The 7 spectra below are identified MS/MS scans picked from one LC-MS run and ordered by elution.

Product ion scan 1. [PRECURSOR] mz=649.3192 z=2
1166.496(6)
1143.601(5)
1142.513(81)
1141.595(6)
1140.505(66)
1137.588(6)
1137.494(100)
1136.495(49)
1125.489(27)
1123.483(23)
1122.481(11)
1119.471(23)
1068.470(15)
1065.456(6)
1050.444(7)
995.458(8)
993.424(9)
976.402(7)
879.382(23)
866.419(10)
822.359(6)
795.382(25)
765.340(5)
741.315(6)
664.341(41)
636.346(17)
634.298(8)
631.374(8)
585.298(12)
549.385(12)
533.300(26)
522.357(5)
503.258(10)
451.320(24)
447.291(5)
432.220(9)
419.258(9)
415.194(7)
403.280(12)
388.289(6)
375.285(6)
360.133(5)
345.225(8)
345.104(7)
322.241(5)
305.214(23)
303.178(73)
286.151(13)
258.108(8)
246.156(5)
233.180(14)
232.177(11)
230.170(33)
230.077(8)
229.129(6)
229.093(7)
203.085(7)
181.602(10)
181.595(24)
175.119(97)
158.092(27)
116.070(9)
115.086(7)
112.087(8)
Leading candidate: [TMTpro]-NGGMMAEGAR (99%)
Elemental formula: C45[13C]7H89N15[15N]2O17S2
Fragment ions: imm. R-NH3 112.087; y1-NH3 158.092; y1 175.119; y2-NH3 229.129; y2 246.156; internal AEG 258.108; y3-NH3 286.151; y3 303.178; tag ion 305.214; y4-NH3 415.194; b1 419.258; y4 432.220; y5 503.258; b3 533.300; y6 634.298; a4 636.346; b4 664.341; y7 765.340; b5 795.382; y8 822.359; b6 866.419; y9 879.382; b7 995.458

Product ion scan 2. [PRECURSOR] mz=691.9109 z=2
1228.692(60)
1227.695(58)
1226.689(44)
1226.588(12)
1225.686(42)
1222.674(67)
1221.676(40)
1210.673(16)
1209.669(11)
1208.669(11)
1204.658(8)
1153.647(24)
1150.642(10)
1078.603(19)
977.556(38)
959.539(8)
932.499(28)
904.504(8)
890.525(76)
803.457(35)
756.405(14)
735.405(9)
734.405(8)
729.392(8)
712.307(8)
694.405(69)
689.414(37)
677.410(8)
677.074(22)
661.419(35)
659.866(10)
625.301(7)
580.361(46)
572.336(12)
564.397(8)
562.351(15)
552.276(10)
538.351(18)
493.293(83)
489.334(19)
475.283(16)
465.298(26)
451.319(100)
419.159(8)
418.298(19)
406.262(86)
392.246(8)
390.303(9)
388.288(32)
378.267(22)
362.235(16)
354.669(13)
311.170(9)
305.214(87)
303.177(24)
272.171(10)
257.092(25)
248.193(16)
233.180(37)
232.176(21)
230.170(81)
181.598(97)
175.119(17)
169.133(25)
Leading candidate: [TMTpro]-TSPVNEK[TMTpro] (99%)
Elemental formula: C48[13C]14H105N11[15N]4O19
Fragment ions: tag ion 305.214; internal PVN 311.170; a1 378.267; b1 406.262; y1 451.319; a2 465.298; b2-H2O 475.283; b2 493.293; a3 562.351; b3-H2O 572.336; y2 580.361; a4 661.419; b4 689.414; y3 694.405; b5 803.457; y5 890.525; a6 904.504; b6 932.499; y6-H2O 959.539; y6 977.556

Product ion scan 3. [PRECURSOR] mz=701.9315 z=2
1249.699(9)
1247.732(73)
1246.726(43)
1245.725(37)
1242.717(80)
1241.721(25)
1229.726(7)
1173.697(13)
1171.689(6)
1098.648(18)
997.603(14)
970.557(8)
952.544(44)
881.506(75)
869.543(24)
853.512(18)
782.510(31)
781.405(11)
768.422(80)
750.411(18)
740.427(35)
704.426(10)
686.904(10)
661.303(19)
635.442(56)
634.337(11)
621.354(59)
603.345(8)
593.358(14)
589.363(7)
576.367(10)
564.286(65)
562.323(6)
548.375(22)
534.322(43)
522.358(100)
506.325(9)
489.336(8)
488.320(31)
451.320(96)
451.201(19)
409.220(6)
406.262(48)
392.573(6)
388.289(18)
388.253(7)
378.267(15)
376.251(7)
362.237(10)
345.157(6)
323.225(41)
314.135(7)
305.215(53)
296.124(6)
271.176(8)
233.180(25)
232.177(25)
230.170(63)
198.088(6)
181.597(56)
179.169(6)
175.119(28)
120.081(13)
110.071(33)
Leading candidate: [TMTpro]-TQSFIAK[TMTpro] (99%)
Elemental formula: C52[13C]14H109N11[15N]4O17
Fragment ions: imm. F 120.081; tag ion 305.215; a1 378.267; b1 406.262; y1 451.320; a2 506.325; y2 522.358; b2 534.322; a3 593.358; b3-H2O 603.345; b3 621.354; y3 635.442; a4 740.427; b4-H2O 750.411; b4 768.422; y4 782.510; a5 853.512; y5 869.543; b5 881.506; b6 952.544; y6 997.603

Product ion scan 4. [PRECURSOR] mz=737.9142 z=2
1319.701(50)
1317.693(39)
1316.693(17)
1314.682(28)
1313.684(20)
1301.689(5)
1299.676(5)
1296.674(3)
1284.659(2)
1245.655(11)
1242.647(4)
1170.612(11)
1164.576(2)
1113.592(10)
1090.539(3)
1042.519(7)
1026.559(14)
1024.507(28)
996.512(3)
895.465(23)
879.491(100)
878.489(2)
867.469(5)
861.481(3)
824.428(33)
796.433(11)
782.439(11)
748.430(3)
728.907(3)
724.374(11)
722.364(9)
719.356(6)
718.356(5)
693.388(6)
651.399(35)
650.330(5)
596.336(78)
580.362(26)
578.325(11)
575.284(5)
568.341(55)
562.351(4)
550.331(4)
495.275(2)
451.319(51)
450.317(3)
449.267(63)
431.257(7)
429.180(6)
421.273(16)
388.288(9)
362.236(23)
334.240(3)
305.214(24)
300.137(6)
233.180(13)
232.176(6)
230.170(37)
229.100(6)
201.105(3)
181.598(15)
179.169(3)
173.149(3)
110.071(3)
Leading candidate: [TMTpro]-GSFPMAEK[TMTpro] (99%)
Elemental formula: C54[13C]14H109N11[15N]4O18S
Fragment ions: internal PM-CO 201.105; internal PM 229.100; internal PMA 300.137; tag ion 305.214; a1 334.240; b1 362.236; a2 421.273; internal PMAE 429.180; b2-H2O 431.257; b2 449.267; y1 451.319; y2-H2O 562.351; a3 568.341; b3-H2O 578.325; y2 580.362; b3 596.336; y3 651.399; b4 693.388; p-H2O++ 728.907; y4 782.439; a5 796.433; b5 824.428; y5-H2O 861.481; a6 867.469; y5 879.491; b6 895.465; a7 996.512; b7 1024.507; y6 1026.559; y7 1113.592

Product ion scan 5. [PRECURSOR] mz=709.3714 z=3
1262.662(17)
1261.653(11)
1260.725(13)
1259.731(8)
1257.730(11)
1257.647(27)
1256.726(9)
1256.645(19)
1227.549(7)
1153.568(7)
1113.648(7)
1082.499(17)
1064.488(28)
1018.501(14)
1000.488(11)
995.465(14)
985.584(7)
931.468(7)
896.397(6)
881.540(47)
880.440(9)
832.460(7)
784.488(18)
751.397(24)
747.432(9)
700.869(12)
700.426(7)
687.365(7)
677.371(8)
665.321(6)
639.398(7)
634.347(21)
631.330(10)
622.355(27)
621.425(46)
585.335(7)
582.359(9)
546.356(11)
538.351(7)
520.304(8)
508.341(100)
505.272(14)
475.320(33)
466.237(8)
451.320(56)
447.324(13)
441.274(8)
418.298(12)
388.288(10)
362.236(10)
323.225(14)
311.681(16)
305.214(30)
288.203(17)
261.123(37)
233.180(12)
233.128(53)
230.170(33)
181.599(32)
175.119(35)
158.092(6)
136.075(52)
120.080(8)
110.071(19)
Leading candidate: [TMTpro]-GIM[Oxidation]EEDSYPYIGK[TMTpro] (99%)
Elemental formula: C83[13C]14H150N16[15N]4O30S
Fragment ions: imm. Y 136.075; internal IM[Oxidation]-CO 233.128; internal IM[Oxidation] 261.123; tag ion 305.214; b1 362.236; y5++ 441.274; a2 447.324; y1 451.320; b2 475.320; y2 508.341; y3 621.425; b3 622.355; b4 751.397; y4 784.488; b5 880.440; y5 881.540; b6-CH4SO 931.468; b6 995.465; b7-CH4SO 1018.501; b7-H2O 1064.488; b7 1082.499; b8-H2O 1227.549

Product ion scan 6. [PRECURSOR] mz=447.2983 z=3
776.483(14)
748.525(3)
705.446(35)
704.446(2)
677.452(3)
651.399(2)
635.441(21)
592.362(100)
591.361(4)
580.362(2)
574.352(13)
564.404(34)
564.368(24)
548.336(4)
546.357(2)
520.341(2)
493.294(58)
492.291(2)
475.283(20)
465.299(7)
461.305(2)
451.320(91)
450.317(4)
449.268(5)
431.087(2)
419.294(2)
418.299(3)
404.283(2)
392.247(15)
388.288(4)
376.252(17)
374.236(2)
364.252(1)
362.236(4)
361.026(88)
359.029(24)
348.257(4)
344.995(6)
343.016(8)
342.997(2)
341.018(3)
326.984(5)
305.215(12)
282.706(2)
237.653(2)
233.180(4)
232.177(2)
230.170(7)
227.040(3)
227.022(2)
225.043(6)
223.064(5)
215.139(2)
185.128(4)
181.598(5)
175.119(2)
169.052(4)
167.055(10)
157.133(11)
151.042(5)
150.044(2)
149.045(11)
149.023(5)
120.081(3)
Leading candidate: [TMTpro]-STVLALK[TMTpro] (99%)
Elemental formula: C49[13C]14H112N10[15N]4O16
Fragment ions: internal LA-CO 157.133; internal LA 185.128; y2++ 282.706; tag ion 305.215; a1 364.252; b1 392.247; y1 451.320; a2 465.299; b2-H2O 475.283; b2 493.294; a3 564.368; y2 564.404; b3-H2O 574.352; b3 592.362; y3 635.441; a4 677.452; b4 705.446; y4 748.525; b5 776.483

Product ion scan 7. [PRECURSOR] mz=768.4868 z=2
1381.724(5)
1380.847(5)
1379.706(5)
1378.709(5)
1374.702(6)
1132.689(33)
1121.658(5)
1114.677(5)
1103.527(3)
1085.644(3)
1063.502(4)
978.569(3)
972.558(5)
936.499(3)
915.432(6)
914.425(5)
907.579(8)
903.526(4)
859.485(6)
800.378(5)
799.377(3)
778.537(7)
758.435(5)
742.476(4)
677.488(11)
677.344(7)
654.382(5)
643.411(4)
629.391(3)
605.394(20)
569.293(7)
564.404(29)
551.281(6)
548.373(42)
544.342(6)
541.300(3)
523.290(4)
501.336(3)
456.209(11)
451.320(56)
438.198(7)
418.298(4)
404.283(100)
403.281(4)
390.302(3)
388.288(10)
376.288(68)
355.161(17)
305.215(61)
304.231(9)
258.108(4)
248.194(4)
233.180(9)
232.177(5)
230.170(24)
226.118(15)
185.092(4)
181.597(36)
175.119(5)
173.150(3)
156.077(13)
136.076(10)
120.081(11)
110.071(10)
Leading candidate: [TMTpro]-VPQETLLK[TMTpro] (99%)
Elemental formula: C58[13C]14H124N12[15N]4O19
Fragment ions: internal PQ 226.118; internal QE 258.108; tag ion 305.215; internal PQE 355.161; a1 376.288; b1 404.283; y1 451.320; internal PQET 456.209; b2 501.336; y2 564.404; internal PQETL 569.293; b3 629.391; y3 677.488; b4 758.435; y4 778.537; b5 859.485; y5 907.579; b7 1085.644; y7-H2O 1114.677; y7 1132.689

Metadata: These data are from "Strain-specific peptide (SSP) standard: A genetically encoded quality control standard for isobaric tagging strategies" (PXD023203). The sample was taken from Mus musculus. Experimental condition: material: liver; mixed channels: liver from 8 mouse strains (129S1/SvImJ, A/J, C57BL/6J, CAST/EiJ, NOD/ShiLtJ, NZO/HlLtJ, PWK/PhJ, WSB/EiJ). Proteolysis was carried out with trypsin. The spectra come from Orbitrap Eclipse, and fragmentation was by HCD.